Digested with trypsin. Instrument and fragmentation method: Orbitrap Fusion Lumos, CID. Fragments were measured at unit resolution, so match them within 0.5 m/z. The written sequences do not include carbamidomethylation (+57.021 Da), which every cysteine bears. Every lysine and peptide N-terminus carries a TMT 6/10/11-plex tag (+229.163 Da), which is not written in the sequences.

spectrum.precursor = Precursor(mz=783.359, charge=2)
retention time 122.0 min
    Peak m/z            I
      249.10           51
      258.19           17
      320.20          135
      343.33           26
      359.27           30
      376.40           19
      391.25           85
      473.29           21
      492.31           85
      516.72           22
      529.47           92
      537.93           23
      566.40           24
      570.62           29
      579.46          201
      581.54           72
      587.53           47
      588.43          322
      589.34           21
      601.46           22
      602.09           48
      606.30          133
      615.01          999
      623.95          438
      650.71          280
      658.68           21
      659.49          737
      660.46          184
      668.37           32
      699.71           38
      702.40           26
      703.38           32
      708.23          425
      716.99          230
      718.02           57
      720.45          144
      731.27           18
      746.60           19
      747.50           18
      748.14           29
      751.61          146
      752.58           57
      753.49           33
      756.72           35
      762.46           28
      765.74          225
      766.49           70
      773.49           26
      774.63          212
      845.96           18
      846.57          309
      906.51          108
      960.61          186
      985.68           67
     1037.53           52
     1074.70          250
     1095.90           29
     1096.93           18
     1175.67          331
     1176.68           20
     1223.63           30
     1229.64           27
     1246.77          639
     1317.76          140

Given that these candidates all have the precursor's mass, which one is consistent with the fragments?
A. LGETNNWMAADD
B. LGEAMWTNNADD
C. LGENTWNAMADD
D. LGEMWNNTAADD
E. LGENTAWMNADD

D
Matched b and y ion counts: 11 for A, 9 for B, 8 for C, 18 for D and 9 for E.

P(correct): 99%
Fragment assignments:
249.10: y2 +DD
320.20: y3 +A
391.25: y4 +A
492.31: y5 +T
606.30: y6 +N
720.45: y7 +N
906.51: y8 +W
1037.53: y9 +M
1223.63: y11 +GE
343.33: b1 +L
529.47: b3 +GE
660.46: b4 +M
846.57: b5 +W
960.61: b6 +N
1074.70: b7 +N
1175.67: b8 +T
1246.77: b9 +A
1317.76: b10 +A
702.40: y7-H2O
703.38: y7-NH3
1229.64: b9-NH3
774.63: parent-H2O^2
1176.68: b8 13C